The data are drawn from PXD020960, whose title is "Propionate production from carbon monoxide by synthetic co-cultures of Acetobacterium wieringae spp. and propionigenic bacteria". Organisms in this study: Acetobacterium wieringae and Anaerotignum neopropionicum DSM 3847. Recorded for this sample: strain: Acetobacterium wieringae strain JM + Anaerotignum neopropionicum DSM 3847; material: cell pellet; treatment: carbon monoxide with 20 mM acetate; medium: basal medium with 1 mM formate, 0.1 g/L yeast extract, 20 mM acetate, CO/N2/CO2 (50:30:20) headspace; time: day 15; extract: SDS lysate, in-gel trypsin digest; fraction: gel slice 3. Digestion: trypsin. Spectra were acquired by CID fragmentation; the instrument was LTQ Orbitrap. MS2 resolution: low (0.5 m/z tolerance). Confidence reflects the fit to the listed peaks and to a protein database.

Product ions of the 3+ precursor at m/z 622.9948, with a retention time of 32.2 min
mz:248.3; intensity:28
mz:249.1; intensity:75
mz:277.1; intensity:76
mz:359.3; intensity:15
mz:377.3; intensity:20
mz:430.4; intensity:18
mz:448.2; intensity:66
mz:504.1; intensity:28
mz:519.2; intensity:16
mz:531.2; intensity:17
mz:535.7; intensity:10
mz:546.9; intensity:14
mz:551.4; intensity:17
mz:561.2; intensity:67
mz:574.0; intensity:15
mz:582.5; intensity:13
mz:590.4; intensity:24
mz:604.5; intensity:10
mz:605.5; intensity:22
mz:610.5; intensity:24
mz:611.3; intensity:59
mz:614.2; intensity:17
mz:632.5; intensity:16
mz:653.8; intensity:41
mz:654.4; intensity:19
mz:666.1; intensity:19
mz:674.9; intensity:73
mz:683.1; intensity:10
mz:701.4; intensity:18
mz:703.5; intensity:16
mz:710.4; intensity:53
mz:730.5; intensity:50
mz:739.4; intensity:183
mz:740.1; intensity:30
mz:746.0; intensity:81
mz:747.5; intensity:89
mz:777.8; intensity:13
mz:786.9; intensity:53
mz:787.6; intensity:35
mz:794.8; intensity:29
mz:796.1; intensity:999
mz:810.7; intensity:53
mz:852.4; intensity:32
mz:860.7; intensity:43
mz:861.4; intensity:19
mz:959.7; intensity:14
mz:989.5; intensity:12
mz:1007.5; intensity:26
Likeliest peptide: YIIESDKASLDALAETK
Chance of being right: 99%
Formula: C82H135N19O30; Mass error: +0.2 ppm; Bond coverage: 9 of 16; Observed mass: 1865.963 Da; Stretches of unproven order: Y1-I2, S5-S9, D11-A12, T16-K17
Identified fragments: 248.3 [y2] | 249.1 [a2] | 277.1 [b2] | 448.2 [y4] | 653.8 [b12++] | 674.9 [y13++] | 710.4 [b13++] | 739.4 [y14++] | 746.0 [b14++] | 747.5 [y7] | 786.9 [y15-H2O++] | 796.1 [y15++] | 810.7 [b15++] | 860.7 [y8] | 1007.5 [b9]